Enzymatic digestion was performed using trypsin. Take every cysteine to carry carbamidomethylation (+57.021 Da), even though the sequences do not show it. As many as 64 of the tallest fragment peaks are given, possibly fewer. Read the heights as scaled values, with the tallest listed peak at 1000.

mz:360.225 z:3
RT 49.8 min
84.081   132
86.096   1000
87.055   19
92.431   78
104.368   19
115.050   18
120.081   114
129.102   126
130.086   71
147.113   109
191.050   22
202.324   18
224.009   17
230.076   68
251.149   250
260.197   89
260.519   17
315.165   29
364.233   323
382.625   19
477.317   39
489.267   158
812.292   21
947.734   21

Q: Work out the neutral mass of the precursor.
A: 1077.653 Da, from (m/z − 1.00728) × 3.

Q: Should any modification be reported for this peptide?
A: The answer is no.

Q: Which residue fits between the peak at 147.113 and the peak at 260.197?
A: The peaks are 113.084 apart, matching leucine or isoleucine (L/I) with residue mass 113.084.

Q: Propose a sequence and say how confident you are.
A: IHLILGGDIK, 0.99

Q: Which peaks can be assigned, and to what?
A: 84.081 = Imm-K-NH3 | 86.096 = Imm-L/I | 87.055 = internal GG-CO | 115.050 = internal GG | 129.102 = y1-H2O | 130.086 = y1-NH3 | 147.113 = y1 | 230.076 = internal GGD | 251.149 = b2 | 260.197 = y2 | 364.233 = b3 | 477.317 = b4 | 489.267 = y5

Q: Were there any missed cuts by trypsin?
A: The peptide contains none.

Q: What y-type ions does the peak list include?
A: y1, y2 and y5.

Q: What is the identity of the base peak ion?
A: m/z 86.096, ion Imm-L/I, the immonium ion of leucine or isoleucine.

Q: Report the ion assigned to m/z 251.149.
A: mz=251.149; ion=b2; description=the first 2 residues (IH), charge 1+